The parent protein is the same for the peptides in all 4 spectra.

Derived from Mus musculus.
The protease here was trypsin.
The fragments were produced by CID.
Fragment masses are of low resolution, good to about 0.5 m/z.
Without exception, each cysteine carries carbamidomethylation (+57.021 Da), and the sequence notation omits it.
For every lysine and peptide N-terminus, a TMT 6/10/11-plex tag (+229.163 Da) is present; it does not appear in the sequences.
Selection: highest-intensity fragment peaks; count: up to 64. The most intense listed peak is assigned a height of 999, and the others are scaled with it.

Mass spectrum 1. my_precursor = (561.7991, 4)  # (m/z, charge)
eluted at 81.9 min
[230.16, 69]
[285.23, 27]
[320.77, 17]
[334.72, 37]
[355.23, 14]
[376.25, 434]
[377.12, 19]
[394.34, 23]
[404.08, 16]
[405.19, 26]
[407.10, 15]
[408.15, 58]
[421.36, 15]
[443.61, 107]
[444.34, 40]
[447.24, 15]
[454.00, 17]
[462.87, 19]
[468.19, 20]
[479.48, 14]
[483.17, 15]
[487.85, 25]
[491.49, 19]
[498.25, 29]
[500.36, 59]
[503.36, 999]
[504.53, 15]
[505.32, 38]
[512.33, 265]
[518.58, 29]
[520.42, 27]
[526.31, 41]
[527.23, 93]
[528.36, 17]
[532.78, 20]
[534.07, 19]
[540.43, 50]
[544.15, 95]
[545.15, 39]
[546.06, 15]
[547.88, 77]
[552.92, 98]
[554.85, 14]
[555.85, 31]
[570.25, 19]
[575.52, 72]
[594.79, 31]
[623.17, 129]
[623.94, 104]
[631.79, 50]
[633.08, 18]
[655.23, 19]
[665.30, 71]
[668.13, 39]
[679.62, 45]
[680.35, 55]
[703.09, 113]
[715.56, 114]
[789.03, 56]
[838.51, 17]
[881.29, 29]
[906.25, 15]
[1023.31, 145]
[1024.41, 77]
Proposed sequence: HSDVFALGTIWYELHAR [99%]
Annotated peaks:
[230.16, 69] "unassigned"
[285.23, 27] "b3²⁺"
[320.77, 17] "unassigned"
[334.72, 37] "b4²⁺"
[355.23, 14] "unassigned"
[376.25, 434] "unassigned"
[377.12, 19] "unassigned"
[394.34, 23] "unassigned"
[404.08, 16] "unassigned"
[405.19, 26] "unassigned"
[407.10, 15] "unassigned"
[408.15, 58] "unassigned"
[421.36, 15] "unassigned"
[443.61, 107] "b6²⁺"
[444.34, 40] "unassigned"
[447.24, 15] "unassigned"
[454.00, 17] "unassigned"
[462.87, 19] "unassigned"
[468.19, 20] "unassigned"
[479.48, 14] "unassigned"
[483.17, 15] "unassigned"
[487.85, 25] "y7²⁺"
[491.49, 19] "unassigned"
[498.25, 29] "unassigned"
[500.36, 59] "b7²⁺"
[503.36, 999] "unassigned"
[504.53, 15] "unassigned"
[505.32, 38] "unassigned"
[512.33, 265] "unassigned"
[518.58, 29] "unassigned"
[520.42, 27] "unassigned"
[526.31, 41] "unassigned"
[527.23, 93] "unassigned"
[528.36, 17] "unassigned"
[532.78, 20] "unassigned"
[534.07, 19] "unassigned"
[540.43, 50] "unassigned"
[544.15, 95] "y8²⁺"
[545.15, 39] "unassigned"
[546.06, 15] "unassigned"
[547.88, 77] "unassigned"
[552.92, 98] "unassigned"
[554.85, 14] "unassigned"
[555.85, 31] "unassigned"
[570.25, 19] "unassigned"
[575.52, 72] "unassigned"
[594.79, 31] "y9²⁺"
[623.17, 129] "y10²⁺"
[623.94, 104] "unassigned"
[631.79, 50] "unassigned"
[633.08, 18] "unassigned"
[655.23, 19] "unassigned"
[665.30, 71] "unassigned"
[668.13, 39] "unassigned"
[679.62, 45] "unassigned"
[680.35, 55] "unassigned"
[703.09, 113] "unassigned"
[715.56, 114] "y12²⁺"
[789.03, 56] "y13²⁺"
[838.51, 17] "unassigned"
[881.29, 29] "unassigned"
[906.25, 15] "unassigned"
[1023.31, 145] "unassigned"
[1024.41, 77] "unassigned"

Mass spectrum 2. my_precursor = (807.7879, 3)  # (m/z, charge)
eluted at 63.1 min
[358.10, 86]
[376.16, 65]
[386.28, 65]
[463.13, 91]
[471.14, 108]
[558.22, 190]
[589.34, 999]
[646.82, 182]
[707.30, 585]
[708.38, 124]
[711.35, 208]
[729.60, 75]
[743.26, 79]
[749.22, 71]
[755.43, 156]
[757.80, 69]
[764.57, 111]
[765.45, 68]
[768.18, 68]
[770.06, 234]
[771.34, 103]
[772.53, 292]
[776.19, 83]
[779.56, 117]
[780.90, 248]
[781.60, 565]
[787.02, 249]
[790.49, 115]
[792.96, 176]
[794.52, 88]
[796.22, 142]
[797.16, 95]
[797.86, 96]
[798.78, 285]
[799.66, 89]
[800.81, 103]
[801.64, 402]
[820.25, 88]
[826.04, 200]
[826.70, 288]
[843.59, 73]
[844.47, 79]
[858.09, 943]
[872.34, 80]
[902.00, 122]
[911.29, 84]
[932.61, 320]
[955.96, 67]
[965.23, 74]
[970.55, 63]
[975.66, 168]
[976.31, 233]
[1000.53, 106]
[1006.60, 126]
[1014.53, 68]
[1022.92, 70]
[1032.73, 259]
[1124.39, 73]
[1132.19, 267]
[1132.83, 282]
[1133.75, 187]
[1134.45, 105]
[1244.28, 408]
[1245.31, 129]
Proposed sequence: QLSPDTEEDKLPFSK [99%]
Annotated peaks:
[358.10, 86] "b1"
[376.16, 65] "y1"
[386.28, 65] "unassigned"
[463.13, 91] "y2"
[471.14, 108] "b2"
[558.22, 190] "b3"
[589.34, 999] "y6²⁺"
[646.82, 182] "y7²⁺"
[707.30, 585] "y4"
[708.38, 124] "y4 13C"
[711.35, 208] "y8²⁺"
[729.60, 75] "unassigned"
[743.26, 79] "unassigned"
[749.22, 71] "unassigned"
[755.43, 156] "unassigned"
[757.80, 69] "unassigned"
[764.57, 111] "unassigned"
[765.45, 68] "unassigned"
[768.18, 68] "unassigned"
[770.06, 234] "b5"
[771.34, 103] "unassigned"
[772.53, 292] "unassigned"
[776.19, 83] "y9²⁺"
[779.56, 117] "unassigned"
[780.90, 248] "unassigned"
[781.60, 565] "unassigned"
[787.02, 249] "unassigned"
[790.49, 115] "unassigned"
[792.96, 176] "unassigned"
[794.52, 88] "unassigned"
[796.22, 142] "unassigned"
[797.16, 95] "unassigned"
[797.86, 96] "unassigned"
[798.78, 285] "unassigned"
[799.66, 89] "unassigned"
[800.81, 103] "unassigned"
[801.64, 402] "unassigned"
[820.25, 88] "y5"
[826.04, 200] "unassigned"
[826.70, 288] "y10²⁺"
[843.59, 73] "unassigned"
[844.47, 79] "unassigned"
[858.09, 943] "b11²⁺"
[872.34, 80] "unassigned"
[902.00, 122] "unassigned"
[911.29, 84] "unassigned"
[932.61, 320] "y12²⁺"
[955.96, 67] "unassigned"
[965.23, 74] "unassigned"
[970.55, 63] "unassigned"
[975.66, 168] "unassigned"
[976.31, 233] "y13²⁺"
[1000.53, 106] "b7"
[1006.60, 126] "unassigned"
[1014.53, 68] "b14-H2O²⁺"
[1022.92, 70] "unassigned"
[1032.73, 259] "y14²⁺"
[1124.39, 73] "unassigned"
[1132.19, 267] "unassigned"
[1132.83, 282] "unassigned"
[1133.75, 187] "unassigned"
[1134.45, 105] "unassigned"
[1244.28, 408] "b9"
[1245.31, 129] "b9 13C"

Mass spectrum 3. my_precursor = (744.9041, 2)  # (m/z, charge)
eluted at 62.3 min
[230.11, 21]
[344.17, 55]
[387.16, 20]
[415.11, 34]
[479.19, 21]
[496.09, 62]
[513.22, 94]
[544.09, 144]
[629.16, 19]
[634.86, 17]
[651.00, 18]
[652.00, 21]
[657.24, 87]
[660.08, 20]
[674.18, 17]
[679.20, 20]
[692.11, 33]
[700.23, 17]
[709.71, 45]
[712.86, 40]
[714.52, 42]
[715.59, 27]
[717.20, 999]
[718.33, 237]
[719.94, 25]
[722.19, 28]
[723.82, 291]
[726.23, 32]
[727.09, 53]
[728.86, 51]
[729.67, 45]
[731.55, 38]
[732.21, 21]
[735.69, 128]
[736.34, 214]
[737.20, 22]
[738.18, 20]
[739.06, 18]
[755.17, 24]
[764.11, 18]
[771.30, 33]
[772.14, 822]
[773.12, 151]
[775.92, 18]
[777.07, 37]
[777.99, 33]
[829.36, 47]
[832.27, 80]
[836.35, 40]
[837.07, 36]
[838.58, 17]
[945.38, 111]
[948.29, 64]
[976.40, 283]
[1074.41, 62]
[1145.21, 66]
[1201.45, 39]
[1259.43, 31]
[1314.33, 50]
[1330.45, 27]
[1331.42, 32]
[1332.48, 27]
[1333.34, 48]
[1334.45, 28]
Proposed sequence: NAELDGFPQLR [99%]
Annotated peaks:
[230.11, 21] "unassigned"
[344.17, 55] "b1"
[387.16, 20] "a2"
[415.11, 34] "b2"
[479.19, 21] "unassigned"
[496.09, 62] "y4-NH3"
[513.22, 94] "y4"
[544.09, 144] "b3"
[629.16, 19] "unassigned"
[634.86, 17] "unassigned"
[651.00, 18] "unassigned"
[652.00, 21] "unassigned"
[657.24, 87] "b4"
[660.08, 20] "unassigned"
[674.18, 17] "unassigned"
[679.20, 20] "unassigned"
[692.11, 33] "unassigned"
[700.23, 17] "unassigned"
[709.71, 45] "unassigned"
[712.86, 40] "unassigned"
[714.52, 42] "unassigned"
[715.59, 27] "unassigned"
[717.20, 999] "y6"
[718.33, 237] "y6 13C"
[719.94, 25] "unassigned"
[722.19, 28] "unassigned"
[723.82, 291] "unassigned"
[726.23, 32] "unassigned"
[727.09, 53] "unassigned"
[728.86, 51] "unassigned"
[729.67, 45] "unassigned"
[731.55, 38] "unassigned"
[732.21, 21] "unassigned"
[735.69, 128] "precursor-H2O²⁺"
[736.34, 214] "unassigned"
[737.20, 22] "unassigned"
[738.18, 20] "unassigned"
[739.06, 18] "unassigned"
[755.17, 24] "b5-NH3"
[764.11, 18] "unassigned"
[771.30, 33] "unassigned"
[772.14, 822] "b5"
[773.12, 151] "b5 13C"
[775.92, 18] "unassigned"
[777.07, 37] "unassigned"
[777.99, 33] "unassigned"
[829.36, 47] "b6"
[832.27, 80] "y7"
[836.35, 40] "unassigned"
[837.07, 36] "unassigned"
[838.58, 17] "unassigned"
[945.38, 111] "y8"
[948.29, 64] "unassigned"
[976.40, 283] "b7"
[1074.41, 62] "y9"
[1145.21, 66] "unassigned"
[1201.45, 39] "b9"
[1259.43, 31] "unassigned"
[1314.33, 50] "unassigned"
[1330.45, 27] "unassigned"
[1331.42, 32] "unassigned"
[1332.48, 27] "unassigned"
[1333.34, 48] "unassigned"
[1334.45, 28] "unassigned"

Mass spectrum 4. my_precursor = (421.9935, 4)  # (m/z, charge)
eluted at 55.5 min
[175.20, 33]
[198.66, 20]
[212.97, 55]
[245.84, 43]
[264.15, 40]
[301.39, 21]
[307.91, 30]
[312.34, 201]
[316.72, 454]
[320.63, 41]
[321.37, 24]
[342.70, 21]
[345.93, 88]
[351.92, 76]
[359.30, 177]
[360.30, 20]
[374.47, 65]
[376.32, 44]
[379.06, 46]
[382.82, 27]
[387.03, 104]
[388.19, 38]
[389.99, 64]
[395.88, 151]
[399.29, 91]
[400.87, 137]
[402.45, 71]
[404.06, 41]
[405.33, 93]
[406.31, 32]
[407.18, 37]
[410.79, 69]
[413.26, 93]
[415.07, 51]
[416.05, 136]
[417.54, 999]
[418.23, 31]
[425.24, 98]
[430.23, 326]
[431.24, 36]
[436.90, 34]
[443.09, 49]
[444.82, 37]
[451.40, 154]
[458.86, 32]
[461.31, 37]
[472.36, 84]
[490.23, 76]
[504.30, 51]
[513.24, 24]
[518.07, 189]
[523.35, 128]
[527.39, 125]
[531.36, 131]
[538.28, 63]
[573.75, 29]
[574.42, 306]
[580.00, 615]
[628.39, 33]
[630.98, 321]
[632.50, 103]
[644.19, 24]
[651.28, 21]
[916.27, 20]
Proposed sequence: EAPPCHLLIIHR [99%]
Annotated peaks:
[175.20, 33] "y1"
[198.66, 20] "unassigned"
[212.97, 55] "unassigned"
[245.84, 43] "unassigned"
[264.15, 40] "unassigned"
[301.39, 21] "unassigned"
[307.91, 30] "unassigned"
[312.34, 201] "y2"
[316.72, 454] "unassigned"
[320.63, 41] "unassigned"
[321.37, 24] "unassigned"
[342.70, 21] "unassigned"
[345.93, 88] "unassigned"
[351.92, 76] "unassigned"
[359.30, 177] "b1"
[360.30, 20] "b1 13C"
[374.47, 65] "unassigned"
[376.32, 44] "unassigned"
[379.06, 46] "unassigned"
[382.82, 27] "y6²⁺"
[387.03, 104] "y9³⁺"
[388.19, 38] "unassigned"
[389.99, 64] "unassigned"
[395.88, 151] "unassigned"
[399.29, 91] "unassigned"
[400.87, 137] "unassigned"
[402.45, 71] "unassigned"
[404.06, 41] "unassigned"
[405.33, 93] "unassigned"
[406.31, 32] "unassigned"
[407.18, 37] "unassigned"
[410.79, 69] "unassigned"
[413.26, 93] "unassigned"
[415.07, 51] "unassigned"
[416.05, 136] "unassigned"
[417.54, 999] "precursor-H2O⁴⁺"
[418.23, 31] "unassigned"
[425.24, 98] "y3"
[430.23, 326] "b2"
[431.24, 36] "b2 13C"
[436.90, 34] "unassigned"
[443.09, 49] "unassigned"
[444.82, 37] "unassigned"
[451.40, 154] "y7²⁺"
[458.86, 32] "unassigned"
[461.31, 37] "b6²⁺"
[472.36, 84] "unassigned"
[490.23, 76] "unassigned"
[504.30, 51] "unassigned"
[513.24, 24] "unassigned"
[518.07, 189] "b7²⁺"
[523.35, 128] "unassigned"
[527.39, 125] "b3"
[531.36, 131] "y8²⁺"
[538.28, 63] "y4"
[573.75, 29] "unassigned"
[574.42, 306] "b8²⁺"
[580.00, 615] "y9²⁺"
[628.39, 33] "y10²⁺"
[630.98, 321] "b9²⁺"
[632.50, 103] "unassigned"
[644.19, 24] "unassigned"
[651.28, 21] "unassigned"
[916.27, 20] "unassigned"

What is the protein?
Kinase suppressor of Ras 2 (Ksr2, Q3UVC0).

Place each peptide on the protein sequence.
NAELDGFPQLR (83-93), EAPPCHLLIIHR (453-464), QLSPDTEEDKLPFSK (840-854), HSDVFALGTIWYELHAR (855-871).

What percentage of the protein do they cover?
Sequence coverage: 55/951 residues, 6%.